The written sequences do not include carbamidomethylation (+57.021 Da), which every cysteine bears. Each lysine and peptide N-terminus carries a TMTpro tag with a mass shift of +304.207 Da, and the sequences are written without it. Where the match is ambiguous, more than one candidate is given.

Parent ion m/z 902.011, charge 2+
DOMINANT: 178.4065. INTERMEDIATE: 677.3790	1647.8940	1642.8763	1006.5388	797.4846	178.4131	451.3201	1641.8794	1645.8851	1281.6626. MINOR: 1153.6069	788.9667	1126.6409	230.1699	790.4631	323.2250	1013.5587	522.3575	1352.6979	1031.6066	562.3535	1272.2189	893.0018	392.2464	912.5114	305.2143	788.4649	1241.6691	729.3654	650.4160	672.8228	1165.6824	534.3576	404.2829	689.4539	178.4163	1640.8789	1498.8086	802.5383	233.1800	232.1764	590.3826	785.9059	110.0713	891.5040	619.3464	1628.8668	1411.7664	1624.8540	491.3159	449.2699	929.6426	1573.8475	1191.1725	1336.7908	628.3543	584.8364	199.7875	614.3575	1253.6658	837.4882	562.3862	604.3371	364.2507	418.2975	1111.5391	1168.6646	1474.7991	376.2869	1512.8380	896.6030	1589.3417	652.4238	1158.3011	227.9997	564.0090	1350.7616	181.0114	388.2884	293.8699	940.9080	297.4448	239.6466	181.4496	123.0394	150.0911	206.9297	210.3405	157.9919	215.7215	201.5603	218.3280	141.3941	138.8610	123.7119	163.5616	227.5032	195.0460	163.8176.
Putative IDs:
1. SGIDITDFQAK - secure
Mods: only the fixed ones
Monoisotopic mass: 1802.0071 Da
Species: Homo sapiens
Neutral mass: 1802.007 Da
Assignments:
451.32,y_1+ +K
522.36,y_2+ +A
650.42,y_3+ +Q
797.48,y_4+ +F
912.51,y_5+ +D
1013.56,y_6+ +T
1126.64,y_7+ +I
1241.67,y_8+ +D
1411.77,y_10+ +GI
392.25,b_1+ +S
449.27,b_2+ +G
562.35,b_3+ +I
677.38,b_4+ +D
790.46,b_5+ +I
891.50,b_6+ +T
1006.54,b_7+ +D
1153.61,b_8+ +F
1281.66,b_9+ +Q
1352.70,b_10+ +A
364.25,a_1+
534.36,a_3+
1253.67,a_9+
893.00,precursor-H2O++
305.21,whole tag

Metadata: Organism: Homo sapiens. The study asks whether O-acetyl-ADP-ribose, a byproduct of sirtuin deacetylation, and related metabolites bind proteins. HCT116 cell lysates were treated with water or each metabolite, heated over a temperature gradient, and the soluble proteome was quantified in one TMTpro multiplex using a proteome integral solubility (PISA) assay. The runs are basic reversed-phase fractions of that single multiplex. Conditions of this sample: strain: HCT116; material: cell lysate; extract: soluble fraction after 48-58 °C heat gradient; multiplexed treatments: water control, O-acetyl-ADP-ribose, ADP-ribose, nicotinamide, NAD, AMP (1 mM each). Cleavage enzyme: trypsin. Instrument: Orbitrap Fusion Lumos, HCD.